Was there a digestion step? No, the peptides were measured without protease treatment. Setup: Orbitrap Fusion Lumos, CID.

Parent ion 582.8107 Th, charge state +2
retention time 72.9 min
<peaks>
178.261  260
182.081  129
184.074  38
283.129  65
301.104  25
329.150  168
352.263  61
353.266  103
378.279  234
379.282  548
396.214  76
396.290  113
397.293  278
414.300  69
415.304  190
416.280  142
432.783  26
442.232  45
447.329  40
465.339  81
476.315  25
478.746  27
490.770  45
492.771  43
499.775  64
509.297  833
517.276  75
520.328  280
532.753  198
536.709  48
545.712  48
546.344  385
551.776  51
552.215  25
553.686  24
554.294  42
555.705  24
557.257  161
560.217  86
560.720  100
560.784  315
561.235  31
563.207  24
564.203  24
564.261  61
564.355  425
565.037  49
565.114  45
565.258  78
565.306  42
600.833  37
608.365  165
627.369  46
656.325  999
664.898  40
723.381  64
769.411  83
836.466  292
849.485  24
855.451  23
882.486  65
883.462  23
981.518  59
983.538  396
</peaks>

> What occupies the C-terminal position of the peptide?
Tyrosine, symbol Y.

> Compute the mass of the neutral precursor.
1163.607 Da, which is the difference m/z − 1.00728 multiplied by 2.

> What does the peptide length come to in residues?
It contains 10 residues.

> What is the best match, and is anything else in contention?
AEQDIVIITY
Reliability: very high

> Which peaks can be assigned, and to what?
{"182.081": "y1", "283.129": "y2", "329.150": "b3", "396.214": "y3", "509.297": "y4", "557.257": "b5", "608.365": "y5", "656.325": "b6", "769.411": "b7", "882.486": "b8", "983.538": "b9"}

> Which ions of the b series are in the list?
b3, b5, b6, b7, b8 and b9.

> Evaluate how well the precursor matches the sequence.
Referenced to the computed m/z of 582.8110, the error is -0.5 ppm.